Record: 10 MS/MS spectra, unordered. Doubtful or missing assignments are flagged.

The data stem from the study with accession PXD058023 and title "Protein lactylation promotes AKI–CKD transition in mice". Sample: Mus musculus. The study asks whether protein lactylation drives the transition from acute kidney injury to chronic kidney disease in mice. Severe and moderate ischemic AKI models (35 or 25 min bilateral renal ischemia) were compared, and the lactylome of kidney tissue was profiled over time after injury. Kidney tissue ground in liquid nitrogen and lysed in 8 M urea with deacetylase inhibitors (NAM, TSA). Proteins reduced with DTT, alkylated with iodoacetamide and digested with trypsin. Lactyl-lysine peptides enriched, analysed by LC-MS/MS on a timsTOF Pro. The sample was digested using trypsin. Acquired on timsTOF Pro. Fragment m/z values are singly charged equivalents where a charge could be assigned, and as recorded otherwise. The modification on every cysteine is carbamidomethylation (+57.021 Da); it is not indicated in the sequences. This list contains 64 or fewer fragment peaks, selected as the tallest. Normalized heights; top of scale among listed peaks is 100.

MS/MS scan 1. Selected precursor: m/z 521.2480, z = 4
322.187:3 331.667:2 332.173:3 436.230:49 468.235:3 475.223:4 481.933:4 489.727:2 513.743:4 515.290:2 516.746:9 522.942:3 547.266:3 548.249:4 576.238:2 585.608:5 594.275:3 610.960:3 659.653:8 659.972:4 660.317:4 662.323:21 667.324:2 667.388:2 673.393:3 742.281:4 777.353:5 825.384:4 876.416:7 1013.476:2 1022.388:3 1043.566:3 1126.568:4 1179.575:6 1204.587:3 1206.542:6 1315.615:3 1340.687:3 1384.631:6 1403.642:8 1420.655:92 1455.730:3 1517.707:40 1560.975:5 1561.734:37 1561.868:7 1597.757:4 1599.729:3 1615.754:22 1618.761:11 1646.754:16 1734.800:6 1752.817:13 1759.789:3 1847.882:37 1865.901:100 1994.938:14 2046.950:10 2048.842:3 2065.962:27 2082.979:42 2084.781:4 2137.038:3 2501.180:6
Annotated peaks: [(1865.901, "y14"), (1420.655, "b11"), (436.230, "y3"), (1517.707, "b12"), (1847.882, "y14-18"), (1615.754, "y12"), (662.323, "y5"), (1646.754, "b13"), (1994.938, "y15"), (1752.817, "y13"), (1618.761, "a13"), (516.746, "prec-18(4+)"), (1403.642, "b11-17"), (876.416, "y7"), (1206.542, "b9"), (1734.800, "y13-18"), (777.353, "y6"), (742.281, "b6"), (548.249, "y4-17"), (1597.757, "y12-18"), (1126.568, "y9"), (322.187, "y2"), (1455.730, "y11"), (1340.687, "y10"), (547.266, "y4-18"), (331.667, "y5(2+)"), (1013.476, "y8")]
Ranked matches: {"SELHCDK[+86.0368]LHVDPENFR": 0.90}
PTMs: hydroxyisobutyrylation on K7; Monoisotopic mass: 2080.9636 Da; Mass error: -0.4 ppm; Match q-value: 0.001

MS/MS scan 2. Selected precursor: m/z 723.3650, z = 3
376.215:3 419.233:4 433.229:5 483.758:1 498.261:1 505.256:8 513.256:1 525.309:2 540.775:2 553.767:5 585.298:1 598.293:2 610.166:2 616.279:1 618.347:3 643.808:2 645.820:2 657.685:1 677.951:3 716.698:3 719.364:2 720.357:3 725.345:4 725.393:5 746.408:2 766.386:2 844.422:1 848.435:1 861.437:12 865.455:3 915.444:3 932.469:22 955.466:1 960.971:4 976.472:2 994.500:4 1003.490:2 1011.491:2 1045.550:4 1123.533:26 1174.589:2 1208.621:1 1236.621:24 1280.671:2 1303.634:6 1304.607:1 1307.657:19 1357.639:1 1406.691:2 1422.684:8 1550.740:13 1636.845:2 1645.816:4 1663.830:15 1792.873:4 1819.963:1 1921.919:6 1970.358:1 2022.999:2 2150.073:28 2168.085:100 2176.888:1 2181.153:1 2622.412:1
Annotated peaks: [(2168.085, "prec"), (1123.533, "b9"), (1236.621, "b10"), (932.469, "y8"), (1307.657, "b11"), (1663.830, "b14"), (1550.740, "b13"), (861.437, "y7"), (505.256, "y4"), (1422.684, "b12"), (1303.634, "y11"), (433.229, "b7(2+)"), (553.767, "b9-17(2+)"), (1045.550, "y9"), (1792.873, "b15"), (1645.816, "b14-18"), (994.500, "b8"), (960.971, "b16(2+)"), (865.455, "b7"), (618.347, "y5"), (376.215, "y3"), (915.444, "y8-17"), (746.408, "y6"), (2022.999, "y17-17"), (1174.589, "y10"), (1011.491, "b17(2+)"), (976.472, "b8-18"), (643.808, "y11-17(2+)"), (766.386, "b6"), (645.820, "b11-17(2+)"), (1208.621, "a10"), (848.435, "b7-17")]
Ranked matches: {"QK[+86.0368]HSQAVEELADQLEQTK": 0.85}
PTMs: hydroxyisobutyrylation on K2; Monoisotopic mass: 2167.0757 Da; Mass error: -1.2 ppm; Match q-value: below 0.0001

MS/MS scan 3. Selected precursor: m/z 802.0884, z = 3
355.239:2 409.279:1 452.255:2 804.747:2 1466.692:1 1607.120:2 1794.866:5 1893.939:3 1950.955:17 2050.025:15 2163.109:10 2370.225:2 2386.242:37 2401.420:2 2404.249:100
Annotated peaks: [(2404.249, "prec"), (1950.955, "y16"), (2050.025, "y17"), (2163.109, "y18"), (1794.866, "y14"), (1893.939, "y15"), (355.239, "b3")]
Ranked matches: {"QLIVGVNK[+114.0429]MDSTEPPYSQKR": 0.25, "QLIVGVNKMDSTEPPYSQK[+114.0429]R": 0.10}

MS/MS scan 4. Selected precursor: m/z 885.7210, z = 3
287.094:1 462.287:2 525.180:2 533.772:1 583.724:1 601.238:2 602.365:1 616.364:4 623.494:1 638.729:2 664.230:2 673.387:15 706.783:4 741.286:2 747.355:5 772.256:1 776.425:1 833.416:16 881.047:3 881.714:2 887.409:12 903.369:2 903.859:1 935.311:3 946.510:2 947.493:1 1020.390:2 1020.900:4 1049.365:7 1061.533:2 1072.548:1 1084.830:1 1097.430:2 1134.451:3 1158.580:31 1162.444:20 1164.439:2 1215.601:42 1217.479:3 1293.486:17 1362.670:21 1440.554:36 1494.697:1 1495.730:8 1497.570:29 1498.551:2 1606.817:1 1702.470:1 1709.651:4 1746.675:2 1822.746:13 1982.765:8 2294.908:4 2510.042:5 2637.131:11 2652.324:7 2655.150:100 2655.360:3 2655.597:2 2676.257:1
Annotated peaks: [(2655.150, "prec"), (1215.601, "y11"), (1440.554, "b12"), (1158.580, "y10"), (1497.570, "b13"), (1362.670, "y12"), (1162.444, "b10"), (1293.486, "b11"), (833.416, "y7"), (673.387, "y6"), (1822.746, "b16"), (1982.765, "b17"), (1049.365, "b9"), (747.355, "y13(2+)"), (1709.651, "b15"), (2294.908, "b21"), (1020.900, "b18(2+) isotope"), (616.364, "y5"), (1134.451, "a10"), (935.311, "b8"), (1020.390, "b18(2+)"), (1097.430, "b20(2+)"), (462.287, "y3"), (946.510, "y8"), (903.369, "b16-17(2+)"), (525.180, "b9(2+)"), (1061.533, "y9"), (638.729, "b11-17(2+)"), (772.256, "b7")]
Ranked matches: {"DMHGDSEYNIMFGPDICGPGTK[+86.0368]K": 0.90}
PTMs: hydroxyisobutyrylation on K22; Monoisotopic mass: 2654.1451 Da; Mass error: -1.5 ppm; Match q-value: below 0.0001

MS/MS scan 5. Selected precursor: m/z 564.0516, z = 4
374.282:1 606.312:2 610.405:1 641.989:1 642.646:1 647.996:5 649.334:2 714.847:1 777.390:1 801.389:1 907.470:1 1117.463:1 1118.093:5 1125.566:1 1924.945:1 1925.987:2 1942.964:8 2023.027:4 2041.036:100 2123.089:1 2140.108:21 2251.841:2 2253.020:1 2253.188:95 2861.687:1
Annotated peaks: [(2041.036, "y16"), (2253.188, "prec"), (2140.108, "y17"), (647.996, "y15(3+)"), (2023.027, "y16-18"), (2123.089, "y17-17"), (374.282, "y3"), (777.390, "y6"), (1924.945, "y15-17"), (907.470, "y14(2+)")]
Ranked matches: {"IVVQK[+86.0368]YHTINGHNCEVKK": 0.35}

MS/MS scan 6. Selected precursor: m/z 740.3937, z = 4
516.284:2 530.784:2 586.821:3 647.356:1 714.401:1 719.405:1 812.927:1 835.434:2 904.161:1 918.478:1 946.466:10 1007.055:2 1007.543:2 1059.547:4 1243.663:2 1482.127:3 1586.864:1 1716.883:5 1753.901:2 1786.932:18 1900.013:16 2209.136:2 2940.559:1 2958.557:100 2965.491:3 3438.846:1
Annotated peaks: [(2958.557, "prec"), (1786.932, "y14"), (1900.013, "y15"), (946.466, "b8"), (1059.547, "b9"), (586.821, "b10(2+)"), (2209.136, "b18"), (1243.663, "b11"), (1007.055, "y16(2+)"), (1586.864, "y12"), (714.401, "y17(3+)")]
Ranked matches: {"YSLKPNDQILAEDKHK[+86.0368]ELFDELVK": 0.20, "YSLKPNDQILAEDK[+86.0368]HKELFDELVK": 0.15}

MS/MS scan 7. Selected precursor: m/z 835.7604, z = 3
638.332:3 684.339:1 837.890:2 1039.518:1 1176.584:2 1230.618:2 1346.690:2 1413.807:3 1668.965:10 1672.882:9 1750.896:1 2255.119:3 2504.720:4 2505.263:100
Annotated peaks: [(2505.263, "prec"), (2255.119, "y21"), (638.332, "b11(2+)"), (1346.690, "b12"), (1176.584, "b10"), (1230.618, "y12"), (1039.518, "b9"), (684.339, "y6"), (1750.896, "b16")]
Ranked matches: {"HIK[+72.0211]ATDVMAHVAGFTVAHDVSAR": 0.35}

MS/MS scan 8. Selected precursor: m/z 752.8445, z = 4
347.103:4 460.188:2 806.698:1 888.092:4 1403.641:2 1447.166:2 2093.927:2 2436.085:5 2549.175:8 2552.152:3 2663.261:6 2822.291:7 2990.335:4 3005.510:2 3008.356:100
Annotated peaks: [(3008.356, "prec"), (2549.175, "y20"), (2822.291, "y22"), (2436.085, "y19"), (347.103, "b3"), (888.092, "y21(3+)"), (460.188, "b4"), (1447.166, "y23(2+)")]
Ranked matches: {"DACIIEK[+86.0368]GEEHCGHLIEAHKECMR": 0.20, "DACIIEKGEEHCGHLIEAHK[+86.0368]ECMR": 0.15}

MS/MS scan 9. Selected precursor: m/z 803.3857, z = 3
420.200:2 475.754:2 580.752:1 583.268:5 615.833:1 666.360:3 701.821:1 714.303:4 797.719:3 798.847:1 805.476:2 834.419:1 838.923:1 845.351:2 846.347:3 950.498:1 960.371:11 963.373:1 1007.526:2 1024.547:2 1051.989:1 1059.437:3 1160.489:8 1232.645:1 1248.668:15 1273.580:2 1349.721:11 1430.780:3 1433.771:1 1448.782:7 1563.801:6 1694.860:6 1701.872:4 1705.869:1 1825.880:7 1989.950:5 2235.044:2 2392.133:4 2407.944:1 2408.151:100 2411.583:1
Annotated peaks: [(2408.151, "prec"), (1248.668, "b11"), (1349.721, "b12"), (960.371, "y8"), (1160.489, "y10"), (1448.782, "b13"), (1825.880, "b16"), (1694.860, "b15"), (1563.801, "b14"), (583.268, "y5"), (714.303, "y6"), (1430.780, "b13-18"), (797.719, "prec-17(3+)"), (666.360, "b12-18(2+)"), (1059.437, "y9"), (420.200, "y4"), (1007.526, "b9"), (475.754, "b8(2+)"), (845.351, "y7"), (1273.580, "y11"), (615.833, "b11-18(2+)"), (1051.989, "b19(2+)"), (834.419, "b7-17"), (950.498, "b8"), (580.752, "y10(2+)"), (838.923, "b15-18(2+)")]
Ranked matches: {"QQHGK[+72.0211]TVVGQITVDMMYGGMR": 0.90}
PTMs: lactylation on K5; Monoisotopic mass: 2407.1447 Da; Mass error: -3.9 ppm; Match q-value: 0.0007

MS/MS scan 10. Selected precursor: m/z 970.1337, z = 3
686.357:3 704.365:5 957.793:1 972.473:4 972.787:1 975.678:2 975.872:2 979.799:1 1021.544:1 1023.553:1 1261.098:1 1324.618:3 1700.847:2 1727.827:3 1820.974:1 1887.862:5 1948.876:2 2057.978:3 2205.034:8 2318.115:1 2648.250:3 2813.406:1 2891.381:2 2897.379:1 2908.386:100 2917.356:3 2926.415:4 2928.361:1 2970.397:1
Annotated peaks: [(2908.386, "prec"), (2205.034, "y18"), (1887.862, "y15"), (704.365, "b6"), (2648.250, "y22"), (686.357, "b6-18"), (1324.618, "y22(2+)"), (2057.978, "y17"), (1727.827, "y14"), (1021.544, "b9"), (2318.115, "y19")]
Ranked matches: {"FIQDSIFGLCPHM[+15.9949]TEDNK[+86.0368]DLIQGK": 0.35}